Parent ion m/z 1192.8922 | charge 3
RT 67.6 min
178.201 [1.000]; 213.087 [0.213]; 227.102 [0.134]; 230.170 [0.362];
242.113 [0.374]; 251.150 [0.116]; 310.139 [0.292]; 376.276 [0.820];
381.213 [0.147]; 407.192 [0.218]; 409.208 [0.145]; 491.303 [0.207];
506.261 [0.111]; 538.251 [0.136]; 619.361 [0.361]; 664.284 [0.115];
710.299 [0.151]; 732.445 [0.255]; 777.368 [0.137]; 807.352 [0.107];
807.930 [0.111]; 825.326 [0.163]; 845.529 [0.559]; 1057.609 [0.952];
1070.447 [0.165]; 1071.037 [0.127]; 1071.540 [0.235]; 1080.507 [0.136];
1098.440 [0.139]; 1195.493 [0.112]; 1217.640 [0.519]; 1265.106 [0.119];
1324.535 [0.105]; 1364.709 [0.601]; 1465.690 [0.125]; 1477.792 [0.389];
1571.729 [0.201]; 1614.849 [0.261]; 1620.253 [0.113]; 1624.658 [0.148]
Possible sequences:
#1 (+42.01)-AQPPPDVEGDDC(+57.02)LPEYHHLFC(+57.02)PDLLQDK(+229.16)	fairly high
Mods: acetylation on the N-terminus, carbamidomethylation on C12, carbamidomethylation on C21 and a TMT 6/10/11-plex tag on K28
Chemical formula: C155[13C]4H235N38[15N]O51S2
Theoretical neutral mass: 3575.6540 Da
Explained intensity: 74%
Cleavages seen: 13 of 27
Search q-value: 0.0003
Species: Mus musculus
Measured neutral mass: 3575.655 Da
Stretches of unproven order: A1-Q2, P3-D10, D11-L13, P14-H17, P22-D23
What each peak is: y7 1057.609; y1 376.276; y9 1364.709; y5 845.529; y8 1217.640; y10 1477.792; b2 242.113; cleaved tag 230.170; y3 619.361; int(PPD) 310.139; y11 1614.849; y4 732.445; y15^2+ iso1 1071.540; int(PPPD) 407.192; int(PD) 213.087; y2 491.303; int(PPDV) 409.208; int(PEYHHL) 777.368; int(PPDVE) 538.251; int(PE) 227.102; y15^2+ 1071.037; y18^2+ 1265.106; int(HL) 251.150; int(PEYHH) 664.284; y11^2+ 807.930; int(PPPDV) 506.261

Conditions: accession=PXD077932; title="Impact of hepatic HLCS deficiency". Derived from Mus musculus. Experimental condition: run type: fraction series; material: liver; genotype: Hlcs floxed; time: 24 h fasted; tmt mix: eGFP-injected control and iCre-injected Hlcs liver knockout; fraction: 18. Digestion enzyme: trypsin. Mass spectrometer: Orbitrap Fusion Lumos. Fragmentation method: HCD.